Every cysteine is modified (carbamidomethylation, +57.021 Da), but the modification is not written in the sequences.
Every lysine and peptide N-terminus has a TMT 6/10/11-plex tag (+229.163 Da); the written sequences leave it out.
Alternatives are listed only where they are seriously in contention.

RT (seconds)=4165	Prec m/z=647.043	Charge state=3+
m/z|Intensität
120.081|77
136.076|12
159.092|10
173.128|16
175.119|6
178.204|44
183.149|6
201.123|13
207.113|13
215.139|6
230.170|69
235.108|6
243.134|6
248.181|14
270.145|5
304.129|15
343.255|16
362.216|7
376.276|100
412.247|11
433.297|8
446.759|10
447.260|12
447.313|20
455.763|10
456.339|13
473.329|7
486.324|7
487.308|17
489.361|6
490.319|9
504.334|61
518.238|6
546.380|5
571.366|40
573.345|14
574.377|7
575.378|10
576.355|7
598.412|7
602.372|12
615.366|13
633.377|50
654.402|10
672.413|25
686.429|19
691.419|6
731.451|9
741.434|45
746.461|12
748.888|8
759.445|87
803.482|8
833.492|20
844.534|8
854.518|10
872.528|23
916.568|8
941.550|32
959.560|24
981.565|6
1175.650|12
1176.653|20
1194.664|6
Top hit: LLDTSISFSLEQK
Posterior probability: 99%
PTMs: only the fixed ones; Matched intensity: 70%; Organism: Mus musculus; Precursor neutral mass: 1938.107 Da; Order not shown by the fragments: none
Annotation: immonium F = 120.081, internal SI-CO = 173.128, internal SI = 201.123, internal SF-CO = 207.113, internal LE-CO = 215.139, cleaved tag = 230.170, internal SF = 235.108, internal LE = 243.134, b(1) = 343.255, y(1) = 376.276, b(2) = 456.339, y(2)-H2O = 486.324, y(2)-NH3 = 487.308, y(2) = 504.334, b(3) = 571.366, y(3)-H2O = 615.366, y(3) = 633.377, b(4)-H2O = 654.402, b(4) = 672.413, a(5) = 731.451, b(5)-H2O = 741.434, y(4) = 746.461, b(5) = 759.445, y(5) = 833.492, a(6) = 844.534, b(6)-H2O = 854.518, b(6) = 872.528, b(7)-H2O = 941.550, b(7) = 959.560, b(9)-H2O = 1175.650

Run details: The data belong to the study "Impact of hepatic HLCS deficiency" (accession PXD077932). Material from Mus musculus was analysed. Sample conditions: run type: fraction series; material: liver; genotype: Hlcs floxed; time: 24 h fasted; tmt mix: eGFP-injected control and iCre-injected Hlcs liver knockout; fraction: 11. Proteins were digested with trypsin. Measured on Orbitrap Fusion Lumos (HCD).